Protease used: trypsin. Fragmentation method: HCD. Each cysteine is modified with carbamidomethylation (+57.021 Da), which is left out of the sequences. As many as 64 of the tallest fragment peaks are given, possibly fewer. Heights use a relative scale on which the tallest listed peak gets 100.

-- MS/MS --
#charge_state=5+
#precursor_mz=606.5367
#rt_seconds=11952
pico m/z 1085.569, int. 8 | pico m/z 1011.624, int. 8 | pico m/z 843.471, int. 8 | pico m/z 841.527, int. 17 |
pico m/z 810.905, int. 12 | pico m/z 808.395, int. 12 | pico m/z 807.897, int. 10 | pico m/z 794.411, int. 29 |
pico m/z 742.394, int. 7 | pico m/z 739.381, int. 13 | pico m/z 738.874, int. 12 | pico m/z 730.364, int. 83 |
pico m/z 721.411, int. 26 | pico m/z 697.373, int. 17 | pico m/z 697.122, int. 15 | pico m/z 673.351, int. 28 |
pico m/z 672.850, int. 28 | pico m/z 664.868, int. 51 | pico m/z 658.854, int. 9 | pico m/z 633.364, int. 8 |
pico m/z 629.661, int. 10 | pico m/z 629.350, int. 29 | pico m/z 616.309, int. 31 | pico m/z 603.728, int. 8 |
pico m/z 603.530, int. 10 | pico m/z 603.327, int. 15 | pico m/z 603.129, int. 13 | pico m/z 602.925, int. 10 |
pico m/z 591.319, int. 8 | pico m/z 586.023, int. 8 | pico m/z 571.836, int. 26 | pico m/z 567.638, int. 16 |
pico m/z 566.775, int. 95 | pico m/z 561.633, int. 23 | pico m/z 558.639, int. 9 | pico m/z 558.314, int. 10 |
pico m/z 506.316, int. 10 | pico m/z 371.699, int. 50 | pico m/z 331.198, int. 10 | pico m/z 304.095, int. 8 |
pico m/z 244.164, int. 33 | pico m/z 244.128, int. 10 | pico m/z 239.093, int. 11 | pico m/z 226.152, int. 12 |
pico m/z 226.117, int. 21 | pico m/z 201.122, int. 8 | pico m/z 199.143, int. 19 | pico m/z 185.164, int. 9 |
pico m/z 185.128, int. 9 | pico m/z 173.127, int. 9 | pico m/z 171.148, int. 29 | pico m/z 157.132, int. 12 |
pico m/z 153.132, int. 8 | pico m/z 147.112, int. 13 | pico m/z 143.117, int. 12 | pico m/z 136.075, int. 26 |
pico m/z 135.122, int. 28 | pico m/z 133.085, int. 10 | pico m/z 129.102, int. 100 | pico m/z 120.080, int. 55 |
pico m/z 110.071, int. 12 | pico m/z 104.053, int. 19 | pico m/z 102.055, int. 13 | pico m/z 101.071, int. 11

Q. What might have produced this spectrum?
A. {"SRRNLDFQDVLDKLADMGIAIRVASPK": "fairly confident"}

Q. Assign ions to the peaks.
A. imm Q at 101.07 | imm M at 104.05 | imm F at 120.08 | y1-H2O at 129.10 | y1 at 147.11 | int. LA-CO at 157.13 | int. LA at 185.13 | y2-H2O at 226.15 | int. DK at 244.13 | y2 at 244.16 | int. DMG at 304.10 | y3 at 331.20 | b6++ at 371.70 | y10++ at 506.32 | b9++ at 566.78 | b14+++ at 567.64 | y11++ at 571.84 | b15+++ at 591.32 | p-H2O^5 at 602.93 | p-NH3^5 at 603.13 | p-NH3^5 isotope at 603.33 | p-NH3^5 2nd isotope at 603.53 | p-NH3^5 3rd isotope at 603.73 | b10++ at 616.31 | y12++ at 629.35 | b16+++ at 629.66 | y13++ at 664.87 | b11++ at 672.85 | b11++ isotope at 673.35 | y14++ at 721.41 | b12++ at 730.36 | b6 at 742.39 | b13++ at 794.41 | y8 at 841.53 | y10 at 1011.62

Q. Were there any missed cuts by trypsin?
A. 4 in total, after R2, R3, K13 and R22.

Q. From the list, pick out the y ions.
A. y1, y2, y3, y8, y10, y11, y12, y13 and y14.

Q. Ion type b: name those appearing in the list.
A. b6, b9, b10, b11, b12, b13, b14, b15 and b16.

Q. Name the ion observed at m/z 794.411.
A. The ion b13++ gives the peak at m/z 794.411; it corresponds to the first 13 residues (SRRNLDFQDVLDK), charge 2+.